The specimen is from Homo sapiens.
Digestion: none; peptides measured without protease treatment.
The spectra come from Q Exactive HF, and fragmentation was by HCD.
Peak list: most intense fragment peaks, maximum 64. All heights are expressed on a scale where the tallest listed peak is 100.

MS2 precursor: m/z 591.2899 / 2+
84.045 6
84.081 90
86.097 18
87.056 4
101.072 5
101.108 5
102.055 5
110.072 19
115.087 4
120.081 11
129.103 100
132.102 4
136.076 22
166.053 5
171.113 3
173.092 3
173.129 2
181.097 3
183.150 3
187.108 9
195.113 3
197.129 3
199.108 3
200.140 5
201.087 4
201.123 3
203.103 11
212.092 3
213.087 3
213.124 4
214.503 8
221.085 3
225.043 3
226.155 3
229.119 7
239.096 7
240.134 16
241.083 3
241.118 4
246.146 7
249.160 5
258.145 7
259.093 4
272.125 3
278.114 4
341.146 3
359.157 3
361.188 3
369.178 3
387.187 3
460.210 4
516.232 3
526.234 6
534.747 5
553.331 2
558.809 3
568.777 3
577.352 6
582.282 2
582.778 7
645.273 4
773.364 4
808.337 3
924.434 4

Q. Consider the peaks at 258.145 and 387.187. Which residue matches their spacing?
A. The observed gap, 129.042, agrees with the residue mass of glutamate (E), 129.043.

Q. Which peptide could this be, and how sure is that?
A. KEEEEKYNL
Posterior probability: 99%

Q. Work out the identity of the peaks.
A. 84.05 [Imm-E-H2O]; 84.08 [Imm-K-NH3]; 86.10 [Imm-L/I]; 87.06 [Imm-N]; 101.11 [a1]; 102.06 [Imm-E]; 132.10 [y1]; 136.08 [Imm-Y]; 229.12 [y2-NH3]; 240.13 [b2-H2O]; 241.12 [b2-NH3]; 246.15 [y2]; 258.15 [b2]; 369.18 [b3-H2O]; 387.19 [b3]; 460.21 [b7-NH3^2]; 516.23 [b4]; 582.28 [p-H2O^2]; 582.78 [p-NH3^2]; 645.27 [b5]; 773.36 [b6]; 924.43 [y7]

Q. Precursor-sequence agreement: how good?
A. theoretical_mz=591.2879; error=+3.4 ppm.